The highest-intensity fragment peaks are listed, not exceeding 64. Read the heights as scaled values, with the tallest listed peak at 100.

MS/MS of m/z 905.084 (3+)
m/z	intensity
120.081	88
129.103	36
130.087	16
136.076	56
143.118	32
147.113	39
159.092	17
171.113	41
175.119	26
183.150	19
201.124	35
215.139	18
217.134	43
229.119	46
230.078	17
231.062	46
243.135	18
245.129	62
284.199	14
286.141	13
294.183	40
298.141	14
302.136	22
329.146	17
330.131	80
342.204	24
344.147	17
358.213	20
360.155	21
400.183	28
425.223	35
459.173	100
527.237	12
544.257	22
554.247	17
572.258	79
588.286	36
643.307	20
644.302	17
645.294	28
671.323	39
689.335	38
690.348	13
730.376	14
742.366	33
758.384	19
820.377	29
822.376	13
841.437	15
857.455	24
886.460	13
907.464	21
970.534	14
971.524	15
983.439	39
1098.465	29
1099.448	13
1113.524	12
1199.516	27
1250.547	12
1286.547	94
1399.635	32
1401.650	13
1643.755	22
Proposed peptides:
- DDVELVAVNDPFISTDYMTYMFK | confident
Molecular formula: C123H181N25O40S2; Monoisotopic mass: 2712.2339 Da; Intensity explained: 81%; Cleavages seen: 19 of 22; Neutral mass: 2712.230 Da
Matched peaks:
y1: 147.11
y2: 294.18
y3: 425.22
y4: 588.29
y5: 689.34
y6: 820.38
y7: 983.44
y8: 1098.47
y9: 1199.52
y10: 1286.55
y11: 1399.64
y13: 1643.76
y13++: 822.38
b2: 231.06
b3: 330.13
b4: 459.17
b5: 572.26
b6: 671.32
b7: 742.37
b8: 841.44
y1-H2O: 129.10
y1-NH3: 130.09
b5-H2O: 554.25
a3: 302.14
internal-VA-CO: 143.12
internal-VA: 171.11
internal-IS: 201.12
internal-EL-CO: 215.14
internal-PF-CO: 217.13
internal-VE: 229.12
internal-ND: 230.08
internal-EL: 243.14
internal-PF: 245.13
internal-LVA: 284.20
internal-VND: 329.15
internal-VEL: 342.20
internal-DVE: 344.15
internal-PFI: 358.21
internal-DPF: 360.16
internal-AVND: 400.18
F immonium: 120.08
Y immonium: 136.08

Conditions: The digest was prepared with trypsin. Peptides were fragmented with HCD.